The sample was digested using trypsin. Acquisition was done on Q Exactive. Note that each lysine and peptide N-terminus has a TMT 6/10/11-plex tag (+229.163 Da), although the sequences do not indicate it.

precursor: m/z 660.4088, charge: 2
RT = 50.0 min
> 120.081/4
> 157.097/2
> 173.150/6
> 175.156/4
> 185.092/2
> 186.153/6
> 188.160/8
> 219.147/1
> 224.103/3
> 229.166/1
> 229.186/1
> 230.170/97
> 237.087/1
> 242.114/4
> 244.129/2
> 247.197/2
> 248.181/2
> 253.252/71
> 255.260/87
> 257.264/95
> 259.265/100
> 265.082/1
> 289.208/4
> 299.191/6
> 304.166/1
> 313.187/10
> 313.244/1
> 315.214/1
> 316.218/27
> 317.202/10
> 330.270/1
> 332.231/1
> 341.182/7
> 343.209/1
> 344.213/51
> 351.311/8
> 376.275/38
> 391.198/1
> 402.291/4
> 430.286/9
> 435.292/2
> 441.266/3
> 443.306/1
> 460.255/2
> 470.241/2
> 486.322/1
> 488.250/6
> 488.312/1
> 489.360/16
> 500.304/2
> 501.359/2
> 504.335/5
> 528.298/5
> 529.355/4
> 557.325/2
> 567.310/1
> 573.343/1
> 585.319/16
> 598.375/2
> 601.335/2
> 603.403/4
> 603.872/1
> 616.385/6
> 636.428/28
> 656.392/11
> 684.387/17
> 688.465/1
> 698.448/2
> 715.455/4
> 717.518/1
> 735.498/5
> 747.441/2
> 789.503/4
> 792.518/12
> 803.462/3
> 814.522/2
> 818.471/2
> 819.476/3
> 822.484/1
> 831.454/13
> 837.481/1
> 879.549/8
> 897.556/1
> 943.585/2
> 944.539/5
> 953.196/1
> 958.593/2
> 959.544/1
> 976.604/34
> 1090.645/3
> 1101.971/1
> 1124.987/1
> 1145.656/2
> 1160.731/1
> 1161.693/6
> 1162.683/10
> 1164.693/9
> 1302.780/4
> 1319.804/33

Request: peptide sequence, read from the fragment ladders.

The precursor's neutral mass is 1318.803 Da, given m/z 660.4088 and charge 2+.

y series, C-terminal residue first, counted from water plus a proton (19.018):
y1 376.275: +357.257 = K(+229.16)
y2 489.360: +113.085 = L/I
y3 636.428: +147.068 = F
y4 735.498: +99.070 = V
y5 792.518: +57.020 = G
y6 879.549: +87.031 = S
y7 976.604: +97.055 = P
From the end of the y ladder to the whole peptide (MH+): 343.21 = N with the terminal +229.16

We read the b series from the N-terminus, starting from a proton (1.007):
b1 344.213: +343.206 = N with the terminal +229.16
b2 441.266: +97.053 = P
b3 528.298: +87.032 = S
b4 585.319: +57.021 = G
b5 684.387: +99.068 = V
b6 831.454: +147.067 = F
b7 944.539: +113.085 = L/I
Last b -> MH+ - H2O (whole peptide): 357.26 = K(+229.16)

This spectrum was matched to NPSGVFLK, which has a computed mass of 1318.801 Da. The masses do not tell L from I, so that choice is not read from the ladders.

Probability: 0.99
Marked peaks:
230.170	intact tag
344.213	b1
376.275	y1
976.604	y7
1319.804	p
636.428	y3
316.218	a1
684.387	b5
489.360	y2
585.319	b4
831.454	b6
792.518	y5
656.392	a5
879.549	y6
341.182	int(PSGV)
488.250	int(PSGVF)
944.539	b7
528.298	b3
735.498	y4
242.114	int(PSG)
120.081	imm. F
803.462	a6
224.103	int(PSG-H2O)
441.266	b2
500.304	a3
958.593	y7-H2O
557.325	a4
244.129	int(SGV)
601.335	int(PSGVFL)
304.166	int(GVF)
567.310	b4-H2O
391.198	int(SGVF)
Apparently also in the isolation window: SIVSVVQK (2+), giving b2 430.286, y2 504.335, b3 529.355, y3 603.403, b4 616.385, b5 715.455, y5 789.503, b6 814.522